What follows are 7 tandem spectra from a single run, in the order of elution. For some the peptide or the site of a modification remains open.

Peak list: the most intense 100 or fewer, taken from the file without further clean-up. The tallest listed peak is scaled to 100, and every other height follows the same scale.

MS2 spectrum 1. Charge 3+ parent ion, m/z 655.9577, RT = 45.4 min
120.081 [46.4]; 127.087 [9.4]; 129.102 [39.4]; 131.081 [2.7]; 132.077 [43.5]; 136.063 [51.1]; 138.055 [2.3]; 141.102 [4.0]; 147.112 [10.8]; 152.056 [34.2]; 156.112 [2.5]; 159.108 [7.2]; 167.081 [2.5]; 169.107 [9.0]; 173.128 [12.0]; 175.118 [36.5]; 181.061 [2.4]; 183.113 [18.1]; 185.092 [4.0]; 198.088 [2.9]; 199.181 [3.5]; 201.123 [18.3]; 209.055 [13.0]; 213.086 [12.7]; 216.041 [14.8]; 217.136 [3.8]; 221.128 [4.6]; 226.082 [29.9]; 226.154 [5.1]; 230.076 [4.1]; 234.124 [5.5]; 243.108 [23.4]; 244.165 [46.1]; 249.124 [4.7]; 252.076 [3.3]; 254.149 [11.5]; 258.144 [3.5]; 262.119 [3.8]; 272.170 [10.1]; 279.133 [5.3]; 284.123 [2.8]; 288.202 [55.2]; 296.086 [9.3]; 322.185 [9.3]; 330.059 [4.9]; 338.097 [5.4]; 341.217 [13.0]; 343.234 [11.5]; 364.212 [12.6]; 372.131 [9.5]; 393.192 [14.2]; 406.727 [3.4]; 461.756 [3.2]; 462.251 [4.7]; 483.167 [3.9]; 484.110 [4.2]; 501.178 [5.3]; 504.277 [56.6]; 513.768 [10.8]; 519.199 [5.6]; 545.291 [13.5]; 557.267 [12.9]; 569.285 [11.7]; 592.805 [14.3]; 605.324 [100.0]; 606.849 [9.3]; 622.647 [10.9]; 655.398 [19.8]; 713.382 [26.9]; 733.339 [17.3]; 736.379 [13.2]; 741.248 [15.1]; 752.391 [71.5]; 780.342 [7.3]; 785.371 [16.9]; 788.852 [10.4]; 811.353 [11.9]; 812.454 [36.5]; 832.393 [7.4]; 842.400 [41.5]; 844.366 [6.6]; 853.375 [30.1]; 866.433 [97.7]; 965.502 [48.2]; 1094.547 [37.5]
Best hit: NQEEY[Phospho]KEVNFTSELR
Certainty: 0.99
Alternative assignments: none
Calculated mass: 1964.8517 Da
Precursor error: -0.2 ppm
Protein: Targeting protein for Xklp2 (TPX2, Q9ULW0)
Protein's organism: Homo sapiens
Measured neutral mass: 1964.851 Da
Stretches of unproven order: N1-Q2, Y5-K6, S12-E13
Ion assignments: 175.118 y1, 288.202 y2, 504.277 y4, 605.324 y5, 752.391 y6, 866.433 y7, 965.502 y8, 1094.547 y9, 733.339 y11++, 243.108 b2, 501.178 b7++, 788.852 y12-H2O++, 853.375 y13-H2O++, 226.082 b2-NH3, 221.128 internal FT-CO, 234.124 internal NF-CO, 249.124 internal FT, 258.144 internal KE, 262.119 internal NF, 372.131 internal Y[Phospho]K, 120.081 immonium F, 216.041 immonium Y(ph)

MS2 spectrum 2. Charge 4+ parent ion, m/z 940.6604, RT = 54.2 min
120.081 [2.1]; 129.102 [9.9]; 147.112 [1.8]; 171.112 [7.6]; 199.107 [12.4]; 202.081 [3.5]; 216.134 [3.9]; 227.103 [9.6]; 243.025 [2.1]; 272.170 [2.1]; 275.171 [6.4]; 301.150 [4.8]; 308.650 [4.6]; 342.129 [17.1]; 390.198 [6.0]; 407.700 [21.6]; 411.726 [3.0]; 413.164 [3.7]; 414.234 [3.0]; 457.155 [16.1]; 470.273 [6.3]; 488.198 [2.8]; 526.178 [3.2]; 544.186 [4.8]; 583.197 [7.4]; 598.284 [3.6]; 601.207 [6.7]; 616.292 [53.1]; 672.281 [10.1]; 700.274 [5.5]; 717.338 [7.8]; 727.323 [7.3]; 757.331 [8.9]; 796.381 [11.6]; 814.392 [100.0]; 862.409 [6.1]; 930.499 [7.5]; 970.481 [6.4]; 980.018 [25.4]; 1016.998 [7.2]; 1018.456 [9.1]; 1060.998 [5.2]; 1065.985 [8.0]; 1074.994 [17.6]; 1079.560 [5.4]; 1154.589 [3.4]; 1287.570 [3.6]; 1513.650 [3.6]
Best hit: SKPSS[Phospho]PVVS[Phospho]EKEFNLDDNIPEDDSGVPTPEDAGK
Certainty: 0.55
Alternative assignments: SKPS[Phospho]SPVVS[Phospho]EKEFNLDDNIPEDDSGVPTPEDAGK (prob. 0.20); SKPS[Phospho]S[Phospho]PVVSEKEFNLDDNIPEDDSGVPTPEDAGK (prob. 0.15)
Positional isomers that this scan does not fully resolve.
Protein: SAM and SH3 domain-containing protein 3 (SASH3, O75995)
Protein's organism: Homo sapiens
Measured neutral mass: 3758.612 Da
Ion assignments, taking the likeliest candidate: 147.112 y1, 275.171 y3, 390.198 y4, 616.292 y6, 308.650 y6++, 717.338 y7, 814.392 y8, 407.700 y8++, 970.481 y10, 1287.570 y13, 1513.650 y15, 757.331 y15++, 216.134 b2, 862.409 b8, 129.102 y1-H2O, 598.284 y6-H2O, 796.381 y8-H2O, 199.107 b2-NH3, 1018.456 b18-H3PO4++, 1074.994 b19-H3PO4++, 227.103 internal PE, 342.129 internal PED, 413.164 internal PEDA, 457.155 internal PEDD, 544.186 internal PEDDS, 601.207 internal PEDDSG, 120.081 immonium F

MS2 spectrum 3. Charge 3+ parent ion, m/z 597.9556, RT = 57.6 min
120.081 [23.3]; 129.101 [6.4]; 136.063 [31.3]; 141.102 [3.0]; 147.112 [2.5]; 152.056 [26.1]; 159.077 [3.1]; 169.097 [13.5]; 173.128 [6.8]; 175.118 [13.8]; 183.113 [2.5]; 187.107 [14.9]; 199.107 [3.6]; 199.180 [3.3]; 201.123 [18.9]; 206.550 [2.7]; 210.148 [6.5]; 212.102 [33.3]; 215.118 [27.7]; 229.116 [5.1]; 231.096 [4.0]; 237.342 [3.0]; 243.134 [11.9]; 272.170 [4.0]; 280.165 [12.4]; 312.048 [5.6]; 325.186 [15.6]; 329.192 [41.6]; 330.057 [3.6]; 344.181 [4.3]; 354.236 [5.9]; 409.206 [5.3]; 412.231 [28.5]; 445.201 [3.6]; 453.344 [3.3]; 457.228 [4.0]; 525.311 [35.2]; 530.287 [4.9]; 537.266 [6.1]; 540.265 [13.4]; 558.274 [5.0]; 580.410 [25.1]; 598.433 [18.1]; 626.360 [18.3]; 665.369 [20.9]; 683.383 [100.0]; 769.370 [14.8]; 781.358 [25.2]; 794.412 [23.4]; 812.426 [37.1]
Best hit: VDIETPNLEGTLT[Phospho]GPR
Certainty: 0.98
Alternative assignments: none
Calculated mass: 1790.8452 Da
Precursor error: -0.1 ppm
Protein: Neuroblast differentiation-associated protein AHNAK (AHNAK, Q09666)
Protein's organism: Homo sapiens
Measured neutral mass: 1790.845 Da
Stretches of unproven order: V1-E4, P6-N7, L8-E9, G10-T13
Ion assignments: 175.118 y1, 272.170 y2, 329.192 y3, 781.358 y7, 457.228 b4, 558.274 b5, 769.370 b7, 412.231 y4-H3PO4, 525.311 y5-H3PO4, 626.360 y6-H3PO4, 683.383 y7-H3PO4, 812.426 y8-H3PO4, 540.265 b5-H2O, 187.107 a2, 159.077 internal GT, 199.107 internal TP, 201.123 internal DI-CO, 212.102 internal PN, 229.116 internal DI, 231.096 internal ET, 243.134 internal IE, 325.186 internal PNL, 344.181 internal IET

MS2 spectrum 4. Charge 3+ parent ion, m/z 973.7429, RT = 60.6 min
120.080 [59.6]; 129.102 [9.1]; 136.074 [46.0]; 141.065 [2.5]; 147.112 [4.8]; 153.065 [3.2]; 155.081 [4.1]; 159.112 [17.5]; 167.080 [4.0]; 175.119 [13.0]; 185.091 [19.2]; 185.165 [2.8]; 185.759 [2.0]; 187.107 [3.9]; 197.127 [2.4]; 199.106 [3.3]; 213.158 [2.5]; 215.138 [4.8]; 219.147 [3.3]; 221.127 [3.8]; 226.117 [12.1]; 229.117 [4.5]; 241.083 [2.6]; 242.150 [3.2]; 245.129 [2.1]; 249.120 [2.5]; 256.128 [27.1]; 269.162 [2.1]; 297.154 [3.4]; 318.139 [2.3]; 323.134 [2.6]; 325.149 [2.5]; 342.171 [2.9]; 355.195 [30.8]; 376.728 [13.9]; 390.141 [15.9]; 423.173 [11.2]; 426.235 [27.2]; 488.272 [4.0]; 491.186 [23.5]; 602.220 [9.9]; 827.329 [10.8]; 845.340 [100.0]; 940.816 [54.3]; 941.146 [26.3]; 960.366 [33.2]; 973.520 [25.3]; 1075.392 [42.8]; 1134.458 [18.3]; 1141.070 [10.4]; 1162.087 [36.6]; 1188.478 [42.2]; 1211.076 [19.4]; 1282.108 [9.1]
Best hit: SVYDGPEQEEYSTFVIDDPQETY[Phospho]K
Certainty: 0.90
Alternative assignments: none
Calculated mass: 2918.2059 Da
Precursor error: +0.3 ppm
Protein: Ras GTPase-activating protein 3 (RASA3, Q14644)
Protein's organism: Homo sapiens
Measured neutral mass: 2918.207 Da
Stretches of unproven order: S1-V2, Y3-E10, Y11-V15, P19-E21
Ion assignments: 147.112 y1, 390.141 y2, 491.186 y3, 845.340 y6, 423.173 y6++, 960.366 y7, 1075.392 y8, 1188.478 y9, 187.107 b2, 1134.458 b10, 129.102 y1-H2O, 602.220 y4-H2O, 827.329 y6-H2O, 159.112 a2, 155.081 internal GP, 185.165 internal VI-CO, 213.158 internal VI, 221.127 internal TF-CO, 226.117 internal PQ, 229.117 internal ID, 249.120 internal TF, 120.080 immonium F, 136.074 immonium Y

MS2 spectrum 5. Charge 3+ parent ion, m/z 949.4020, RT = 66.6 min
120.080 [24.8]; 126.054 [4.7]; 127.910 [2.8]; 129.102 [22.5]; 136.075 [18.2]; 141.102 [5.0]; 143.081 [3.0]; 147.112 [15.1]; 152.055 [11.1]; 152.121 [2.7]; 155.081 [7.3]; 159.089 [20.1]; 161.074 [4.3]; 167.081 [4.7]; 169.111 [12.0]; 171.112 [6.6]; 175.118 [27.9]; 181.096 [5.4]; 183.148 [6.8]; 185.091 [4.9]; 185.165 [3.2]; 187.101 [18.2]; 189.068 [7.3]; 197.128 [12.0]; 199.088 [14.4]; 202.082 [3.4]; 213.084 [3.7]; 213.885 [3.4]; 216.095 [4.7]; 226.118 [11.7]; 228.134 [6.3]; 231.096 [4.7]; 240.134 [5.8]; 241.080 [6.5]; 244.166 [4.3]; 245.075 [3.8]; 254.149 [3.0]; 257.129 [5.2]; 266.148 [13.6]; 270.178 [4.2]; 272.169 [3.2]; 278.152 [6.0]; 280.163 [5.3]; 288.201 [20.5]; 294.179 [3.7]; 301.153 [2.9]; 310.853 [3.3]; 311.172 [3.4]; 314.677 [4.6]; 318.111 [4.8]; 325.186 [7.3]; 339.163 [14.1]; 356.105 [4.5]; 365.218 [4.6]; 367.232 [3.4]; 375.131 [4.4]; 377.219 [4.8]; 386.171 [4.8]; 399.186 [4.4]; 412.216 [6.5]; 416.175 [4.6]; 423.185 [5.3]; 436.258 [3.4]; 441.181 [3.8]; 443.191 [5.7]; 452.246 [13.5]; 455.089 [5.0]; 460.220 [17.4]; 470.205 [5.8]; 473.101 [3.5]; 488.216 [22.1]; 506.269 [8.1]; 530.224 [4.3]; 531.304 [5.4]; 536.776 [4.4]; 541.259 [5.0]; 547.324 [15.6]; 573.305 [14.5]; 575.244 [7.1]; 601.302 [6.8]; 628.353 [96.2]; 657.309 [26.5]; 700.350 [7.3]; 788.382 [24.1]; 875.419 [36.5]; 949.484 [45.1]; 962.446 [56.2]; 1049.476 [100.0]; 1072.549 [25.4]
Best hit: GMEGLIS[Phospho]PTEAMGNSNGASSSC[Carbamidomethyl]PGWLR
Certainty: 0.70
Alternative assignments: GMEGLISPTEAMGNS[Phospho]NGASSSC[Carbamidomethyl]PGWLR (prob. 0.25); GMEGLISPT[Phospho]EAMGNSNGASSSC[Carbamidomethyl]PGWLR (prob. 0.05)
Positional isomers that this scan does not fully resolve.
Protein: Serine/threonine-protein kinase Nek9 (NEK9, Q8TD19)
Protein's organism: Homo sapiens
Measured neutral mass: 2845.184 Da
Ion assignments, taking the likeliest candidate: 175.118 y1, 288.201 y2, 531.304 y4, 628.353 y5, 314.677 y5++, 788.382 y6, 875.419 y7, 962.446 y8, 1049.476 y9, 189.068 b2, 318.111 b3, 375.131 b4, 488.216 b5, 601.302 b6, 470.205 b5-H2O, 161.074 a2, 460.220 a5, 573.305 a6, 155.081 internal PG, 171.112 internal GL, 202.082 internal NS, 213.084 internal TE-H2O, 216.095 internal GAS, 231.096 internal TE, 399.186 internal PTEA, 530.224 internal PTEAM, 159.089 immonium W

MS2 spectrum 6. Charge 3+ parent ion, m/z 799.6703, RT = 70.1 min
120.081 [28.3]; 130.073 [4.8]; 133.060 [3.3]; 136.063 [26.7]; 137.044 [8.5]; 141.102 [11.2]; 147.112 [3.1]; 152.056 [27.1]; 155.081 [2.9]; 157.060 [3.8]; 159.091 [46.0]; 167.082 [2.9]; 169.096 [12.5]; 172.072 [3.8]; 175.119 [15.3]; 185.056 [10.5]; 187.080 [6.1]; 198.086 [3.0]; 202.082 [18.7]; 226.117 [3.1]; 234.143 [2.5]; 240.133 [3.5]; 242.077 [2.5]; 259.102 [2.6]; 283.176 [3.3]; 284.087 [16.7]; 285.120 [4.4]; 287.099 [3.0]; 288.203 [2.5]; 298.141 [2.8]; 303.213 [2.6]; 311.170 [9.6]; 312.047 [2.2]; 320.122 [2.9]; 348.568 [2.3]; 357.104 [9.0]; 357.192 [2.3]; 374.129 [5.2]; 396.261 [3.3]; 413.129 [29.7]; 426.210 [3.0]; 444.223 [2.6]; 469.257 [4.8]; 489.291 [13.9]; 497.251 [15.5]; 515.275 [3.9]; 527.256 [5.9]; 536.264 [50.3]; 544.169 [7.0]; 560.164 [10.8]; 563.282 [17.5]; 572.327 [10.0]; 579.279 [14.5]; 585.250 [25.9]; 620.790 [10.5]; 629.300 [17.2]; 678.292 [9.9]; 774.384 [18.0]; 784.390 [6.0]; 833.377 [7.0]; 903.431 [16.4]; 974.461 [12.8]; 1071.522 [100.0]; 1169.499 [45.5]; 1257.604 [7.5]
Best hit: SNGDFLAS[Phospho]GLWPAESDT[Phospho]WKR
Certainty: 0.85
Alternative assignments: SNGDFLAS[Phospho]GLWPAES[Phospho]DTWKR (prob. 0.15)
Positional isomers that this scan does not fully resolve.
Calculated mass: 2395.9876 Da
Precursor error: +0.6 ppm
Protein: Protein EVI2A (EVI2A, P22794)
Protein's organism: Homo sapiens
Measured neutral mass: 2395.989 Da
Stretches of unproven order: S1-N2, F5-L10, P12-T17
Ion assignments, taking the likeliest candidate: 175.119 y1, 303.213 y2, 489.291 y3, 1169.499 y9, 585.250 y9++, 678.292 y10++, 202.082 b2, 259.102 b3, 374.129 b4, 572.327 y4-H3PO4, 774.384 y6-H3PO4, 903.431 y7-H3PO4, 974.461 y8-H3PO4, 1071.522 y9-H3PO4, 536.264 y9-H3PO4++, 1257.604 y10-H3PO4, 629.300 y10-H3PO4++, 833.377 y14-H3PO4++, 185.056 b2-NH3, 242.077 b3-NH3, 357.104 b4-NH3, 141.102 internal PA-CO, 169.096 internal PA, 172.072 internal NG, 287.099 internal NGD, 298.141 internal PAE, 320.122 internal GDF, 357.192 internal GLW, 120.081 immonium F, 159.091 immonium W

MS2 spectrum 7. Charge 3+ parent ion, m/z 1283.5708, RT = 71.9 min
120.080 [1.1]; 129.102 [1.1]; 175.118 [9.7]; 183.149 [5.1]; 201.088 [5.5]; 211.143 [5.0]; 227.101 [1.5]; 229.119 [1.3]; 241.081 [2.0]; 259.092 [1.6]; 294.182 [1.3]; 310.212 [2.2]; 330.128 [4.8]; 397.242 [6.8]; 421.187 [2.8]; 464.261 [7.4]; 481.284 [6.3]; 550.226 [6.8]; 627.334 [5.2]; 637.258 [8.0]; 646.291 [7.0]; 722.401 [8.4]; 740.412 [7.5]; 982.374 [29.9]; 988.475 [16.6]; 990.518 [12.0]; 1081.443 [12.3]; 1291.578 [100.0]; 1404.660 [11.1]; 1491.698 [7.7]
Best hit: LLS[Phospho]TITEPTSGGSC[Carbamidomethyl]DASLAEEASSLPLVSEESEMDR
Certainty: 0.15
Alternative assignments: LLSTITEPTS[Phospho]GGSC[Carbamidomethyl]DASLAEEASSLPLVSEESEMDR (prob. 0.10); LLSTITEPTSGGSC[Carbamidomethyl]DAS[Phospho]LAEEASSLPLVSEESEMDR (prob. 0.10); LLSTITEPTSGGS[Phospho]C[Carbamidomethyl]DASLAEEASSLPLVSEESEMDR (prob. 0.10)
Positional isomers that this scan does not fully resolve.
Measured neutral mass: 3847.691 Da
Ion assignments, taking the likeliest candidate: 175.118 y1, 421.187 y3, 550.226 y4, 637.258 y5, 982.374 y8, 1081.443 y9, 1291.578 y11, 646.291 y11++, 1404.660 y12, 1491.698 y13, 397.242 b4-H3PO4, 740.412 b7-H3PO4, 183.149 internal LP-CO, 201.088 internal AE, 211.143 internal LP, 227.101 internal EP, 241.081 internal EE-H2O, 259.092 internal EE, 310.212 internal PLV, 330.128 internal AEE

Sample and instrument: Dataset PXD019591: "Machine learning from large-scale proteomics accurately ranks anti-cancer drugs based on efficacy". Species: Homo sapiens. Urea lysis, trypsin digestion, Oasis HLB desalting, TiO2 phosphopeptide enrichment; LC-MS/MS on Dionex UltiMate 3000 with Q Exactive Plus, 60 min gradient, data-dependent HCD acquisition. Experimental condition: material: cancer cell line. Cleavage enzyme: trypsin. The instrument used was Q Exactive Plus.